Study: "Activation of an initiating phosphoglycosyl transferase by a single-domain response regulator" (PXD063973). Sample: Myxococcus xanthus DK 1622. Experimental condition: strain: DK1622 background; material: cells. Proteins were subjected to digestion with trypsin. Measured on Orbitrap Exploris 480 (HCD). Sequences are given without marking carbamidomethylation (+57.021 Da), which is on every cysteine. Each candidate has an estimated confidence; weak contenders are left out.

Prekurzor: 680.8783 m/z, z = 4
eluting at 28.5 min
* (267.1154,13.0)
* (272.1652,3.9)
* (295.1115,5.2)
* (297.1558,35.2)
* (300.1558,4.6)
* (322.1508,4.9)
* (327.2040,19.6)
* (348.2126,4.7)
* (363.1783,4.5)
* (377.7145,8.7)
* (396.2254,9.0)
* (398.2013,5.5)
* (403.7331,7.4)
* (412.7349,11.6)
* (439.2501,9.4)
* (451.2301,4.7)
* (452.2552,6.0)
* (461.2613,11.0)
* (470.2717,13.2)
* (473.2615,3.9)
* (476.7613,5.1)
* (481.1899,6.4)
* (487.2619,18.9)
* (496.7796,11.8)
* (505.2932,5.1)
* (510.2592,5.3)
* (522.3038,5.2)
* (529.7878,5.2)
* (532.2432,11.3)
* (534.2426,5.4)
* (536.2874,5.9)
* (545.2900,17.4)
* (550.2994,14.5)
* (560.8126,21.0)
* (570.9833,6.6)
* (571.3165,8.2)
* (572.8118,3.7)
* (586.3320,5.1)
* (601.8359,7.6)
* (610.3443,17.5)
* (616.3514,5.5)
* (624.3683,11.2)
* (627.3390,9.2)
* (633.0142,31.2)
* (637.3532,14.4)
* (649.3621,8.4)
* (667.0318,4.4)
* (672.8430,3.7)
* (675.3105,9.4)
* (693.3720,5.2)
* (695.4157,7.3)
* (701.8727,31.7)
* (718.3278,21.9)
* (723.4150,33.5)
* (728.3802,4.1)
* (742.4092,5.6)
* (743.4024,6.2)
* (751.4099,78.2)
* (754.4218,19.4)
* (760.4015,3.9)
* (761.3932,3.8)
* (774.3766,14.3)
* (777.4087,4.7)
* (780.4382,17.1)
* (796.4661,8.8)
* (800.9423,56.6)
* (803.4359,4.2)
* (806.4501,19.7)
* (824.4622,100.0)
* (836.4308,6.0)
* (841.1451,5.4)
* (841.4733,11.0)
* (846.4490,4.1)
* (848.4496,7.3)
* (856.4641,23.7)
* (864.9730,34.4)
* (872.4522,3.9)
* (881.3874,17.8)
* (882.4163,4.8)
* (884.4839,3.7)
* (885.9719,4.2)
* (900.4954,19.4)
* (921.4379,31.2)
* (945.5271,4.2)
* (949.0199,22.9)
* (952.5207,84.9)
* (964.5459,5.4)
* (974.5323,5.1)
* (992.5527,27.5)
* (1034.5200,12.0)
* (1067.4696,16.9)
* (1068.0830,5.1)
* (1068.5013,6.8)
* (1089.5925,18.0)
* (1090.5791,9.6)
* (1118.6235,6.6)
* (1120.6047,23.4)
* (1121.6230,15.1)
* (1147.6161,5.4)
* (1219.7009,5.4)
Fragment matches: 487.2619 -> y5, 586.3320 -> y6, 754.4218 -> y8, 377.7145 -> y8++, 952.5207 -> y10, 476.7613 -> y10++, 545.2900 -> y11++, 601.8359 -> y12++, 637.3532 -> y13++, 701.8727 -> y14++, 751.4099 -> y15++, 800.9423 -> y16++, 864.9730 -> y17++, 900.4954 -> y18++, 949.0199 -> y19++, 633.0142 -> y19+++, 470.2717 -> b4, 723.4150 -> b7, 824.4622 -> b8, 412.7349 -> b8++, 461.2613 -> b9++, 992.5527 -> b10, 496.7796 -> b10++, 1120.6047 -> b11, 560.8126 -> b11++, 610.3443 -> b12++, 1068.0830 -> b21++, 536.2874 -> y11-H2O++, 742.4092 -> y15-H2O++, 856.4641 -> y17-NH3++, 550.2994 -> b5-NH3, 806.4501 -> b8-H2O, 403.7331 -> b8-H2O++, 695.4157 -> a7, 796.4661 -> a8, 297.1558 -> internal PAQ, 300.1558 -> internal VEA, 396.2254 -> internal PAQV, 398.2013 -> internal TPAQ, 451.2301 -> internal EALH
Candidates, best first:
1. AELRPGVTPAQVVEALHPTPAVGGTPR: 99%
PTMs: none
Matched intensity: 65%
Cleavages seen: 15 of 26
Source protein: isochorismate synthase (MXAN_3527, Q1D6K2)
Protein positions: 324-350
Protein's organism: Myxococcus xanthus
Precursor neutral mass: 2719.484 Da
Probably co-isolated: VNLLFVNDAEAR/2 at m/z 680.87, with 327.2040 -> b3, 675.3105 -> y6, 774.3766 -> y7, 921.4379 -> y8, 1034.5200 -> y9, 1147.6161 -> y10